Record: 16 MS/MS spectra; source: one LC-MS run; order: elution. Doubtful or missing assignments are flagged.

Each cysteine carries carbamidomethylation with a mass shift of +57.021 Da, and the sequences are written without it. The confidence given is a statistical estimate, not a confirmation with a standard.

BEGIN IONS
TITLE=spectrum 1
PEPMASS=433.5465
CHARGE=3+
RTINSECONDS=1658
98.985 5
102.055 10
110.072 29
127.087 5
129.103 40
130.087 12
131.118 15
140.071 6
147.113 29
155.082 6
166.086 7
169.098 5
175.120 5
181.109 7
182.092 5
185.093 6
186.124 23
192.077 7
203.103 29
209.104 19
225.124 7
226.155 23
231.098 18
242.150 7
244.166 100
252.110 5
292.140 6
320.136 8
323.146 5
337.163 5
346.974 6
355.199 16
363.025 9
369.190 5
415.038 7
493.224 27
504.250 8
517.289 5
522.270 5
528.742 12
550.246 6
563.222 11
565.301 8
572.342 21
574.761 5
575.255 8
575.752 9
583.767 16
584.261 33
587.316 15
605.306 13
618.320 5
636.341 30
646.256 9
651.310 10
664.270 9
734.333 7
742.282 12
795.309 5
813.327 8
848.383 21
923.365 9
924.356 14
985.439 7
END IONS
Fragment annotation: [(102.055, "imm(E)"), (110.072, "imm(H)"), (129.103, "y(1)-H2O"), (130.087, "y(1)-NH3"), (147.113, "y(1)"), (181.109, "internal-AH-CO"), (203.103, "internal-ET-CO"), (209.104, "internal-AH"), (225.124, "b(2)-NH3"), (226.155, "y(2)-H2O"), (231.098, "internal-ET"), (242.150, "b(2)"), (244.166, "y(2)"), (252.110, "internal-HN"), (323.146, "internal-AHN"), (337.163, "internal-QAH"), (355.199, "y(3)-H2O"), (493.224, "y(8)++"), (504.250, "y(4)"), (528.742, "y(9)++"), (583.767, "y(10)-H2O++"), (584.261, "y(10)-NH3++"), (734.333, "y(6)"), (848.383, "y(7)"), (985.439, "y(8)")]
Candidate sequences: {"IQAHNETMEPK selected as M+1": "99%"}
Precursor neutral mass: 1297.618 Da (M+1 peak)

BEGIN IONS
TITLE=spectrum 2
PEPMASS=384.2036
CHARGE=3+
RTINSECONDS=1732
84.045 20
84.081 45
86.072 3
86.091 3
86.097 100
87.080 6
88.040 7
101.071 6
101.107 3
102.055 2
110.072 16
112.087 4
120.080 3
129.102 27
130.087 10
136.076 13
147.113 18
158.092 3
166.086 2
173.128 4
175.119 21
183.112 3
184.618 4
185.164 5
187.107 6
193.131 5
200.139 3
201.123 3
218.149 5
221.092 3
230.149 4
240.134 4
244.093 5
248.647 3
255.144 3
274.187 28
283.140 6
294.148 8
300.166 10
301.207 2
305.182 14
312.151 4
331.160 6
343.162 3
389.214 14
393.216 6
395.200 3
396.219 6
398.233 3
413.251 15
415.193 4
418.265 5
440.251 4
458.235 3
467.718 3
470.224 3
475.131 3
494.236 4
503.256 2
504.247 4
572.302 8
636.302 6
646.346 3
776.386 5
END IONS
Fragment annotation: [(84.045, "imm(Q-NH3)"), (84.081, "imm(K-NH3)"), (86.097, "imm(L/I)"), (88.040, "imm(D)"), (101.071, "imm(Q)"), (101.107, "a(1)"), (129.102, "y(1)-H2O"), (130.087, "y(1)-NH3"), (147.113, "y(1)"), (230.149, "y(2)-CH4SO"), (248.647, "b(5)-H2O++"), (283.140, "b(3)-NH3"), (294.148, "y(2)"), (300.166, "b(3)"), (343.162, "internal-DQV"), (393.216, "y(3)"), (413.251, "b(4)"), (504.247, "y(4)-NH3"), (572.302, "y(5)-CH4SO"), (636.302, "y(5)")]
Candidate sequences: {"KGNITDQVM(+15.99)K selected as M+1": "99%"}
Precursor neutral mass: 1149.589 Da (M+1 peak)

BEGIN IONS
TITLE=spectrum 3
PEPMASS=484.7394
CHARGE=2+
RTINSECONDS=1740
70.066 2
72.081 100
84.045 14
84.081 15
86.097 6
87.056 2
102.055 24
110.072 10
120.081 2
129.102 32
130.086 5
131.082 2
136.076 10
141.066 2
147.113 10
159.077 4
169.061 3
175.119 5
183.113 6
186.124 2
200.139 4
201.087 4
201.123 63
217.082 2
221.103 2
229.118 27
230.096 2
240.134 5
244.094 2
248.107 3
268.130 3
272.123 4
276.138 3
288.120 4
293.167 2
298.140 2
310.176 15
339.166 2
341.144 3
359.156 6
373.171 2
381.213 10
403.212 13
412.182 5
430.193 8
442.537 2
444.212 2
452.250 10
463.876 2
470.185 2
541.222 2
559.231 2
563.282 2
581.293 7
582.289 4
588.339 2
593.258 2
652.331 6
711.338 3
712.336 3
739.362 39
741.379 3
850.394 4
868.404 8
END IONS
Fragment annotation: [(72.081, "imm(V)"), (84.045, "imm(E-H2O)"), (84.081, "imm(K-NH3)"), (102.055, "imm(E)"), (129.102, "y(1)-H2O"), (130.086, "y(1)-NH3"), (131.082, "internal-SA-CO"), (136.076, "imm(Y)"), (141.066, "internal-SA-H2O"), (147.113, "y(1)"), (159.077, "internal-SA"), (201.087, "internal-AE"), (201.123, "a(2)"), (217.082, "internal-ES"), (229.118, "b(2)"), (272.123, "internal-AEA"), (288.120, "internal-ESA"), (298.140, "b(3)-H2O"), (310.176, "y(2)"), (359.156, "internal-SAEA"), (381.213, "y(3)"), (452.250, "y(4)"), (563.282, "y(5)-H2O"), (581.293, "y(5)"), (652.331, "y(6)"), (739.362, "y(7)"), (850.394, "y(8)-H2O"), (868.404, "y(8)")]
Candidate sequences: {"VESAEAAYK selected as M+1": "99%"}
Precursor neutral mass: 967.464 Da (M+1 peak)

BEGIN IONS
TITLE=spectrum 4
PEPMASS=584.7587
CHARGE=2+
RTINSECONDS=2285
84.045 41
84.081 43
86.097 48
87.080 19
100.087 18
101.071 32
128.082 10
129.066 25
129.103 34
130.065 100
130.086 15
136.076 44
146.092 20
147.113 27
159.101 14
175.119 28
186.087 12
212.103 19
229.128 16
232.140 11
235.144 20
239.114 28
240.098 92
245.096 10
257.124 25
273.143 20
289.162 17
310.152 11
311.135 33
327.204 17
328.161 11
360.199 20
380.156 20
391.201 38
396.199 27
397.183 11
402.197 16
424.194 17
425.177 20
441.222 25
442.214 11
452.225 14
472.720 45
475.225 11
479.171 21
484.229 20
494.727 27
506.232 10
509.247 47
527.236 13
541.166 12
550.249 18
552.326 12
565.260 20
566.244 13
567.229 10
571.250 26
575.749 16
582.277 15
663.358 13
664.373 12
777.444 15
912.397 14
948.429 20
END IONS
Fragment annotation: [(84.045, "imm(Q-NH3)"), (101.071, "a(1)"), (136.076, "imm(Y)"), (175.119, "y(1)"), (229.128, "a(2)"), (239.114, "b(2)-H2O"), (240.098, "b(2)-NH3"), (257.124, "b(2)"), (289.162, "y(2)"), (310.152, "b(3)-H2O"), (311.135, "b(3)-NH3"), (328.161, "b(3)"), (424.194, "b(4)-H2O"), (425.177, "b(4)-NH3"), (452.225, "y(3)"), (509.247, "y(4)"), (575.749, "precursor-H2O++"), (912.397, "y(7)")]
Candidate sequences: {"QQANW(+31.99)GYNR": "90%"}
Precursor neutral mass: 1167.503 Da

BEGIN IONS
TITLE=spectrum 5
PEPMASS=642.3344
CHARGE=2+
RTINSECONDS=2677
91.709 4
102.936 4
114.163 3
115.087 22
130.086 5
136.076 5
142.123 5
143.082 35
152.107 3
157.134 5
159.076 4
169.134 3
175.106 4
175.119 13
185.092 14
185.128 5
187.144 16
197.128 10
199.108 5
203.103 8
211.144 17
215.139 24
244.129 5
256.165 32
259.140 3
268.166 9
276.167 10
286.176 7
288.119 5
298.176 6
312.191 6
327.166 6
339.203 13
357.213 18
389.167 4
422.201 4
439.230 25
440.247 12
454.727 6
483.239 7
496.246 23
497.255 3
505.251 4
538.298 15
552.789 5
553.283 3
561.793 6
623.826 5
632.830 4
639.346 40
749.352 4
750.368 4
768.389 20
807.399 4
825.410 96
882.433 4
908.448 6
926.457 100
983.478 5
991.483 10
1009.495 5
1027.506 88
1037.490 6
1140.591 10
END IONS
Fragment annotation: [(115.087, "a(2)"), (136.076, "imm(Y)"), (143.082, "b(2)"), (157.134, "internal-AL-CO"), (159.076, "internal-TG"), (175.106, "internal-TT-CO"), (175.119, "y(1)"), (185.092, "internal-TT-H2O"), (185.128, "internal-AL"), (187.144, "internal-LT-CO"), (197.128, "internal-LT-H2O"), (203.103, "internal-TT"), (215.139, "internal-LT"), (256.165, "b(3)"), (259.140, "y(2)-NH3"), (268.166, "internal-ALT-H2O"), (276.167, "y(2)"), (286.176, "internal-ALT"), (288.119, "internal-TGE"), (339.203, "b(4)-H2O"), (357.213, "b(4)"), (389.167, "internal-TTGE"), (422.201, "y(3)-NH3"), (439.230, "y(3)"), (440.247, "b(5)-H2O"), (454.727, "y(8)-H2O++"), (505.251, "y(9)-H2O++"), (538.298, "y(4)"), (561.793, "y(10)-H2O++"), (632.830, "precursor-H2O++"), (639.346, "y(5)"), (768.389, "y(6)"), (807.399, "y(7)-H2O"), (825.410, "y(7)"), (908.448, "y(8)-H2O"), (926.457, "y(8)"), (1009.495, "y(9)-H2O"), (1027.506, "y(9)"), (1140.591, "y(10)")]
Candidate sequences: {"AALTTGETVYTR selected as M+1": "99%"}
Precursor neutral mass: 1282.654 Da (M+1 peak)

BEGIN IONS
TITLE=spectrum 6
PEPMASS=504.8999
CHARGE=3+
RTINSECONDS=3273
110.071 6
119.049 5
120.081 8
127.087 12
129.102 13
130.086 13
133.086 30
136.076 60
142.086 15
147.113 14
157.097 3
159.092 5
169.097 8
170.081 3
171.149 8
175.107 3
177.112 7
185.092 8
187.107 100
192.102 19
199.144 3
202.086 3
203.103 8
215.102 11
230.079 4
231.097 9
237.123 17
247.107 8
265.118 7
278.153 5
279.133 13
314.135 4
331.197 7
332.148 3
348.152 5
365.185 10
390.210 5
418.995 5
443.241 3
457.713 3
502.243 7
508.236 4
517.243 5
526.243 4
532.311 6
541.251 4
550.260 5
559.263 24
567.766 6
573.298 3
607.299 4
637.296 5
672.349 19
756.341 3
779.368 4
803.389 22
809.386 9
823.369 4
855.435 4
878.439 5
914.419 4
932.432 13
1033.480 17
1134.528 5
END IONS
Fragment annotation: [(110.071, "imm(H)"), (129.102, "y(1)-H2O"), (130.086, "y(1)-NH3"), (136.076, "imm(Y)"), (147.113, "y(1)"), (175.107, "internal-TT-CO"), (185.092, "internal-TT-H2O"), (187.107, "a(2)"), (203.103, "internal-TT"), (215.102, "b(2)"), (231.097, "internal-TE"), (237.123, "internal-YT-CO"), (247.107, "internal-YT-H2O"), (265.118, "internal-YT"), (278.153, "y(2)"), (365.185, "y(3)"), (457.713, "y(8)-H2O++"), (502.243, "y(4)"), (508.236, "y(9)-H2O++"), (517.243, "y(9)++"), (541.251, "y(5)-H2O"), (559.263, "y(5)"), (567.766, "y(10)++"), (672.349, "y(6)"), (756.341, "precursor++"), (803.389, "y(7)"), (914.419, "y(8)-H2O"), (932.432, "y(8)"), (1033.480, "y(9)"), (1134.528, "y(10)")]
Candidate sequences: {"DVYTTEMLGHSMK selected as M+1": "99%"}
Precursor neutral mass: 1511.678 Da (M+1 peak)

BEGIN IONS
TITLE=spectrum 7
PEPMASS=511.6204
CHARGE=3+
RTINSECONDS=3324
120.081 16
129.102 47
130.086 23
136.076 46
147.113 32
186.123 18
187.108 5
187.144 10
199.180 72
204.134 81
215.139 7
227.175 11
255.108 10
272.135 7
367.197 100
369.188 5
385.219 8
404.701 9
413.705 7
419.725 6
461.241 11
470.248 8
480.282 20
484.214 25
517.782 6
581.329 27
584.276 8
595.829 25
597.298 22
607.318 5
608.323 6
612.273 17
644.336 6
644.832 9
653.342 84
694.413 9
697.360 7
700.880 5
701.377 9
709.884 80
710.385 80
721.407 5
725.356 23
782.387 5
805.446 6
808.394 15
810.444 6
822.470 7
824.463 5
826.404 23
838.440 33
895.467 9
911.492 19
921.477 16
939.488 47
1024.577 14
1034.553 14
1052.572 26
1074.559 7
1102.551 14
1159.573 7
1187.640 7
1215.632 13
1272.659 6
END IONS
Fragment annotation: [(129.102, "y(1)-H2O"), (130.086, "y(1)-NH3"), (136.076, "imm(Y)"), (147.113, "y(1)"), (186.123, "y(2)-H2O"), (187.108, "y(2)-NH3"), (187.144, "internal-LT-CO"), (199.180, "a(2)"), (204.134, "y(2)"), (215.139, "internal-LT"), (227.175, "b(2)"), (272.135, "internal-DR"), (367.197, "y(3)"), (369.188, "internal-DRP"), (385.219, "internal-IDR"), (419.725, "b(7)++"), (480.282, "y(4)"), (484.214, "internal-DRPD"), (517.782, "y(9)++"), (581.329, "y(5)"), (595.829, "y(10)++"), (644.336, "y(11)-H2O++"), (644.832, "y(11)-NH3++"), (653.342, "y(11)++"), (694.413, "y(6)"), (700.880, "y(12)-H2O++"), (701.377, "y(12)-NH3++"), (709.884, "y(12)++"), (710.385, "b(6)"), (805.446, "y(7)-NH3"), (810.444, "a(7)"), (822.470, "y(7)"), (838.440, "b(7)"), (1024.577, "a(9)"), (1034.553, "y(9)"), (1052.572, "b(9)")]
Candidate sequences: {"IIDRPDQLTIYGK selected as M+1": "99%"}
Precursor neutral mass: 1531.839 Da (M+1 peak)

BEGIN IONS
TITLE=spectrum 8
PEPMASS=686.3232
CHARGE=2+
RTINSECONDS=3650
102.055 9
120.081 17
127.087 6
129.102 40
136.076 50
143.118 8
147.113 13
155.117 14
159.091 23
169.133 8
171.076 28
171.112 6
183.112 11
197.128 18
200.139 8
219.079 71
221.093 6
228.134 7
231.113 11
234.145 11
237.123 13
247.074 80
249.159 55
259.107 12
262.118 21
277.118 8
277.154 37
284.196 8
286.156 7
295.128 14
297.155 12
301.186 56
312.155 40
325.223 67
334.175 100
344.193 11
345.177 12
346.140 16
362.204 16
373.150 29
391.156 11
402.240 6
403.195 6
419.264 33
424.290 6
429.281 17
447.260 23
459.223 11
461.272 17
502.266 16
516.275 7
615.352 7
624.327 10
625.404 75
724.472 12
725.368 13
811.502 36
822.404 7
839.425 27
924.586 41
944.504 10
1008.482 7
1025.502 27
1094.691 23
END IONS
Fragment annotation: [(129.102, "y(1)-H2O"), (136.076, "imm(Y)"), (147.113, "y(1)"), (159.091, "imm(W)"), (219.079, "a(2)"), (234.145, "y(2)"), (247.074, "b(2)"), (344.193, "y(3)-H2O"), (345.177, "y(3)-NH3"), (346.140, "b(3)"), (362.204, "y(3)"), (461.272, "y(4)"), (822.404, "y(7)-NH3"), (839.425, "y(7)"), (1008.482, "y(8)-NH3"), (1025.502, "y(8)")]
Candidate sequences: {"DMVWNTYVQSK selected as M+1": "99%"}
Precursor neutral mass: 1370.632 Da (M+1 peak)

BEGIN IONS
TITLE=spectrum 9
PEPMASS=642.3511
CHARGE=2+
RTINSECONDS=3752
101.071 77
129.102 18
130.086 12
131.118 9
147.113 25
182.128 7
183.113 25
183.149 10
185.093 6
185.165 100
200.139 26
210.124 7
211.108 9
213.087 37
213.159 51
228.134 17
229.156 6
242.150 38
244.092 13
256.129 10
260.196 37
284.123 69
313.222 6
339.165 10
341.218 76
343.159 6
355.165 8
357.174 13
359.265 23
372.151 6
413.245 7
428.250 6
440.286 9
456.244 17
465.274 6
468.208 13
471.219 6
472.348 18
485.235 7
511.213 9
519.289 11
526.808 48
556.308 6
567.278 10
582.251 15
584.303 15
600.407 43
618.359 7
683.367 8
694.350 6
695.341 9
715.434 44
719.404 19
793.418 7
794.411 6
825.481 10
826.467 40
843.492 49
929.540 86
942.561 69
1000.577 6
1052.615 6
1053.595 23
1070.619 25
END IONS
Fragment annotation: [(185.093, "a(2)"), (213.087, "b(2)"), (256.129, "a(3)"), (284.123, "b(3)"), (355.165, "b(4)"), (465.274, "y(9)++"), (519.289, "y(5)"), (618.359, "y(6)"), (719.404, "y(7)"), (929.540, "y(9)"), (1000.577, "y(10)"), (1053.595, "y(11)-H2O")]
Candidate sequences: {"S(+27.99)PAAPITVGLSSR": "55%", "(+27.99)-SPAAPITVGLSSR": "30%"}
Too few site-determining ions to place the modification firmly.
Precursor neutral mass: 1282.688 Da

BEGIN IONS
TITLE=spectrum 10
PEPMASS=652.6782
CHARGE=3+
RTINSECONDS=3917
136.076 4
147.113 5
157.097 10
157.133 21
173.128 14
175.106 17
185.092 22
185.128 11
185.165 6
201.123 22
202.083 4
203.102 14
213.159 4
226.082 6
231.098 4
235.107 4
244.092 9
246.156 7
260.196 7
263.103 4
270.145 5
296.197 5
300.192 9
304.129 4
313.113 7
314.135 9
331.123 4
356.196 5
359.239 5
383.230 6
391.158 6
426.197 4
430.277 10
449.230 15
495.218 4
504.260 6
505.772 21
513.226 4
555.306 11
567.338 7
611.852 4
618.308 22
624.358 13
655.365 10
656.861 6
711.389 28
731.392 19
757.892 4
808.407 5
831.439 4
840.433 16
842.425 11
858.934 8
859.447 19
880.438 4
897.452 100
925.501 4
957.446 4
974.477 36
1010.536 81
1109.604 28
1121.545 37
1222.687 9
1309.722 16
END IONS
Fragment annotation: [(157.133, "internal-AI-CO"), (173.128, "internal-SL-CO"), (175.106, "a(2)"), (185.092, "b(2)-H2O"), (185.128, "internal-AI"), (185.165, "internal-LV-CO"), (201.123, "internal-SL"), (202.083, "internal-NS"), (203.102, "b(2)"), (213.159, "internal-LV"), (226.082, "internal-EN-H2O"), (231.098, "internal-TE"), (244.092, "internal-EN"), (246.156, "y(2)"), (300.192, "internal-SLV"), (313.113, "internal-ENS-H2O"), (314.135, "b(3)-H2O"), (331.123, "internal-ENS"), (356.196, "y(7)++"), (359.239, "y(3)"), (430.277, "y(4)"), (449.230, "y(9)++"), (505.772, "y(10)++"), (555.306, "y(11)++"), (567.338, "y(5)"), (611.852, "y(12)++"), (624.358, "y(6)"), (655.365, "y(13)++"), (711.389, "y(7)"), (840.433, "y(8)"), (897.452, "y(9)"), (1010.536, "y(10)"), (1109.604, "y(11)"), (1222.687, "y(12)"), (1309.722, "y(13)")]
Candidate sequences: {"TTENSLSLVLGESGHAIAR selected as M+1": "98%"}
Precursor neutral mass: 1955.013 Da (M+1 peak)

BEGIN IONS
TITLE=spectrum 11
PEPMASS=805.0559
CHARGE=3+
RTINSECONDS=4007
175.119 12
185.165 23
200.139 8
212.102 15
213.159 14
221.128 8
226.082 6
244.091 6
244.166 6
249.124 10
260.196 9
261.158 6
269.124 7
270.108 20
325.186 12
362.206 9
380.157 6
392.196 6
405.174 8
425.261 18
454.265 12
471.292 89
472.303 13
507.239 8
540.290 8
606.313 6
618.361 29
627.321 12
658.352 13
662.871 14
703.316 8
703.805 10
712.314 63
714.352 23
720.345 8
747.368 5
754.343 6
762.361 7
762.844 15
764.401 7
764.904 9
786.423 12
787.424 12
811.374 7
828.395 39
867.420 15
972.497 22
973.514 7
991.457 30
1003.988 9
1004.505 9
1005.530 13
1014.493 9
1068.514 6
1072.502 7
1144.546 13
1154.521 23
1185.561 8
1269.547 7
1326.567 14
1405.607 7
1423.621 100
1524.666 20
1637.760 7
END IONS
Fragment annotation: [(175.119, "y(1)"), (185.165, "a(2)"), (213.159, "b(2)"), (221.128, "internal-TF-CO"), (226.082, "internal-EN-H2O"), (244.091, "internal-EN"), (249.124, "internal-TF"), (261.158, "internal-FL"), (270.108, "internal-PGD"), (362.206, "internal-TFL"), (425.261, "y(3)"), (540.290, "y(4)"), (627.321, "y(5)"), (703.805, "y(12)-NH3++"), (712.314, "y(12)++"), (714.352, "y(6)"), (762.844, "y(13)++"), (811.374, "y(7)-NH3"), (828.395, "y(7)"), (972.497, "b(9)-NH3"), (991.457, "y(8)"), (1154.521, "y(9)"), (1269.547, "y(10)"), (1326.567, "y(11)"), (1405.607, "y(12)-H2O"), (1423.621, "y(12)"), (1524.666, "y(13)"), (1637.760, "y(14)")]
Candidate sequences: {"VLENATFLTPGDYYNSSDLHR selected as M+1": "95%"}
Precursor neutral mass: 2412.146 Da (M+1 peak)

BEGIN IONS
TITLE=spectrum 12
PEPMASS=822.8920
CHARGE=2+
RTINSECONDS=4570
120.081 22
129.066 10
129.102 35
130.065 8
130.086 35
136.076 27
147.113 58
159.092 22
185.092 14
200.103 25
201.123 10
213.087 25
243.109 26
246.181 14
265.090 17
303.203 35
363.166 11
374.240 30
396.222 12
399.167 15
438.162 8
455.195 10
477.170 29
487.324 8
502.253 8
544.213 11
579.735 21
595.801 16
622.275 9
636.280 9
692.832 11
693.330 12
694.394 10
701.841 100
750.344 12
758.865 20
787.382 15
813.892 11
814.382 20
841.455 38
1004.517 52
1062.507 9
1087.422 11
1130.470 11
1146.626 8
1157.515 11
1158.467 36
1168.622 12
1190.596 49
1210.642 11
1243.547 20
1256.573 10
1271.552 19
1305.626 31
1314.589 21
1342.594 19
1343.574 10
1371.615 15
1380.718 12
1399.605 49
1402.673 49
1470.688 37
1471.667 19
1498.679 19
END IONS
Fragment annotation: no assignments
Candidate sequences: no peptide assigned
Precursor neutral mass: 1643.769 Da

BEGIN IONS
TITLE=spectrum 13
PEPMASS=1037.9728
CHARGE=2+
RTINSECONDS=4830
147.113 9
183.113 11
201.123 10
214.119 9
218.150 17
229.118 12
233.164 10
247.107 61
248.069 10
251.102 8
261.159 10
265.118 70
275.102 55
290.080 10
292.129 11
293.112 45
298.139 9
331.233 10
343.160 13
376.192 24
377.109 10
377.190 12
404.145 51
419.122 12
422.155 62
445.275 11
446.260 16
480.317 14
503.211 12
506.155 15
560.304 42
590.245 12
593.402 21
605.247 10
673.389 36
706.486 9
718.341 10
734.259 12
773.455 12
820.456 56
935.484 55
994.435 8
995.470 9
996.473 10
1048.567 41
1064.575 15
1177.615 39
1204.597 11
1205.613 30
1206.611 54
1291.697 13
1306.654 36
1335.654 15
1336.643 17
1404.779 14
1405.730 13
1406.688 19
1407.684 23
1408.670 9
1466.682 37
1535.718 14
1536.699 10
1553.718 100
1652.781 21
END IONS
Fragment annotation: [(147.113, "y(1)"), (201.123, "y(2)-NH3"), (218.150, "y(2)"), (229.118, "internal-EV"), (233.164, "internal-FL-CO"), (248.069, "internal-SC"), (261.159, "internal-FL"), (265.118, "a(2)"), (275.102, "b(2)-H2O"), (290.080, "internal-CE"), (293.112, "b(2)"), (331.233, "y(3)"), (343.160, "internal-LND"), (404.145, "b(3)-H2O"), (419.122, "internal-CEE"), (422.155, "b(3)"), (446.260, "y(4)"), (503.211, "b(4)-H2O"), (506.155, "internal-SCEE"), (560.304, "y(5)"), (590.245, "b(5)-H2O"), (673.389, "y(6)"), (820.456, "y(7)"), (935.484, "y(8)"), (1048.567, "y(9)"), (1177.615, "y(10)"), (1306.654, "y(11)"), (1466.682, "y(12)"), (1536.699, "y(13)-NH3"), (1553.718, "y(13)"), (1652.781, "y(14)")]
Candidate sequences: {"EYEVSCEELDFLNDIAK selected as M+1": "99%"}
Precursor neutral mass: 2073.931 Da (M+1 peak)

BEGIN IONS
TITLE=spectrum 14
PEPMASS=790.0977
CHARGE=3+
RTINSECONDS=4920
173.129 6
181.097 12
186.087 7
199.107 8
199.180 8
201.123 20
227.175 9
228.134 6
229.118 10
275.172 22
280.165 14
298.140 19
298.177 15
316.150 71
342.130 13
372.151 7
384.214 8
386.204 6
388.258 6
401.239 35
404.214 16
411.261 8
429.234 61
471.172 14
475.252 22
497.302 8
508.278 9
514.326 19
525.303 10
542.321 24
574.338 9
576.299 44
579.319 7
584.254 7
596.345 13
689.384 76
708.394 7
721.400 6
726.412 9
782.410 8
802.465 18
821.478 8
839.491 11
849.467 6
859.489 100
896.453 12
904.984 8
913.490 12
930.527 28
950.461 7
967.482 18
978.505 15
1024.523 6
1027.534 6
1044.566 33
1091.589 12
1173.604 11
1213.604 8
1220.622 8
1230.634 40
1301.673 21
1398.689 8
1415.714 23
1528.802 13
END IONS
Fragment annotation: [(173.129, "a(2)"), (181.097, "internal-PT-H2O"), (186.087, "internal-NA"), (199.107, "internal-PT"), (199.180, "internal-IL-CO"), (201.123, "b(2)"), (227.175, "internal-IL"), (228.134, "internal-LN"), (229.118, "internal-DI"), (275.172, "y(3)"), (280.165, "internal-PTV-H2O"), (298.140, "b(3)-H2O"), (298.177, "internal-PTV"), (316.150, "b(3)"), (372.151, "internal-NAGE"), (386.204, "y(4)-H2O"), (401.239, "a(4)"), (404.214, "y(4)"), (411.261, "internal-LPTV"), (429.234, "b(4)"), (475.252, "y(5)"), (514.326, "a(5)"), (525.303, "internal-PTVLN"), (542.321, "b(5)"), (576.299, "y(6)"), (596.345, "internal-PTVLNA"), (689.384, "y(7)"), (802.465, "y(8)"), (821.478, "b(8)-H2O"), (839.491, "b(8)"), (859.489, "y(9)"), (913.490, "y(19)++"), (930.527, "y(10)"), (1027.534, "y(11)-NH3"), (1044.566, "y(11)"), (1173.604, "y(12)"), (1213.604, "y(13)-NH3"), (1230.634, "y(13)"), (1301.673, "y(14)"), (1398.689, "y(15)-NH3"), (1415.714, "y(15)"), (1528.802, "y(16)")]
Candidate sequences: {"LSDILPTVLNAGENAGILTAEGAK selected as M+1": "99%"}
Precursor neutral mass: 2367.271 Da (M+1 peak)

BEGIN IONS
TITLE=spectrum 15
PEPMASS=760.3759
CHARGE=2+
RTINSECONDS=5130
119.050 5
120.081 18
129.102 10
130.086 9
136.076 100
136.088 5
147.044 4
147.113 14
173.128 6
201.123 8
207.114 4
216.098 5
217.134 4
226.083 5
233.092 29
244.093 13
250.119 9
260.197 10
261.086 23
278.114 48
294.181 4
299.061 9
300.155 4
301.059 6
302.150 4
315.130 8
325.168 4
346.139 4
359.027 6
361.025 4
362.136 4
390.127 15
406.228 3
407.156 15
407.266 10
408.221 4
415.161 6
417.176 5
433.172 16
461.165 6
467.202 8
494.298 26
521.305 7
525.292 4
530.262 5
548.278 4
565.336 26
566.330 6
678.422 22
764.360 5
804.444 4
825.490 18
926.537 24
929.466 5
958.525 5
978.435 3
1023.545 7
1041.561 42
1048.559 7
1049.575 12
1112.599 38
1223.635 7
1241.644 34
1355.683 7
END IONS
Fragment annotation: [(120.081, "imm(F)"), (129.102, "y(1)-H2O"), (130.086, "y(1)-NH3"), (136.076, "imm(Y)"), (147.113, "y(1)"), (216.098, "internal-NE-CO"), (226.083, "internal-NE-H2O"), (244.093, "internal-NE"), (250.119, "a(2)"), (260.197, "y(2)"), (261.086, "b(2)-NH3"), (278.114, "b(2)"), (315.130, "internal-NEA"), (390.127, "b(3)-NH3"), (407.156, "b(3)"), (407.266, "y(3)"), (461.165, "b(4)-NH3"), (494.298, "y(4)"), (565.336, "y(5)"), (678.422, "y(6)"), (825.490, "y(7)"), (926.537, "y(8)"), (1023.545, "y(9)-H2O"), (1041.561, "y(9)"), (1112.599, "y(10)"), (1223.635, "y(11)-H2O"), (1241.644, "y(11)"), (1355.683, "y(12)")]
Candidate sequences: {"YNEADTFLASFLK selected as M+1": "99%"}
Precursor neutral mass: 1518.737 Da (M+1 peak)

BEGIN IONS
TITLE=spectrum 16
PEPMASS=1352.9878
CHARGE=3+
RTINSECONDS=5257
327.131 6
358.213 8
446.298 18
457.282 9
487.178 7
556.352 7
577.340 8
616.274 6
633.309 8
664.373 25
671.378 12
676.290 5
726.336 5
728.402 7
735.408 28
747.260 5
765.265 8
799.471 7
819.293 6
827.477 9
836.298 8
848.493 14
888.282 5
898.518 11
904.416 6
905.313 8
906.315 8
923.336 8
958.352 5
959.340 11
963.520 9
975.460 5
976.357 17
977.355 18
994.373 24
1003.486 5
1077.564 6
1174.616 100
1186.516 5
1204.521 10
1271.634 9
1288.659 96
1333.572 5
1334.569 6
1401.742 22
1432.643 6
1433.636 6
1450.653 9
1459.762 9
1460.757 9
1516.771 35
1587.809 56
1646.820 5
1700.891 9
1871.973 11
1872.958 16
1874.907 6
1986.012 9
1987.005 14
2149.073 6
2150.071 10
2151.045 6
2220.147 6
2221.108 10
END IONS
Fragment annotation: [(327.131, "internal-PND"), (446.298, "y(4)"), (577.340, "y(5)"), (664.373, "y(6)"), (735.408, "y(7)"), (747.260, "b(7)-H2O"), (765.265, "b(7)"), (848.493, "y(8)"), (906.315, "b(9)-NH3"), (923.336, "b(9)"), (963.520, "y(9)"), (976.357, "b(10)-H2O"), (977.355, "b(10)-NH3"), (994.373, "b(10)"), (1077.564, "y(10)"), (1174.616, "y(11)"), (1271.634, "y(12)-NH3"), (1288.659, "y(12)"), (1401.742, "y(13)"), (1516.771, "y(14)"), (1587.809, "y(15)"), (1700.891, "y(16)"), (1986.012, "y(19)"), (1987.005, "y(19) iso1"), (2149.073, "y(20)"), (2150.071, "y(20) iso1")]
Candidate sequences: {"YDAEGNDASAP(+15.99)LFVVDGVAYNGNIADINPNDIASMSVLK selected as M+1": "90%"}
Precursor neutral mass: 4055.942 Da (M+1 peak)

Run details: Sample organism: Segatella baroniae B14. Prevotella bryantii B14 was grown anaerobically with or without monensin (ethanol vehicle control) and sampled over 72 h for label-free proteomics. The design compares monensin-treated and control cultures across time points, with triplicate cultures. The sample: strain: B14; material: cells; medium: M2-B. The peptides come from proteins digested with trypsin. The instrument in this experiment was Q Exactive HF; ions were fragmented by HCD.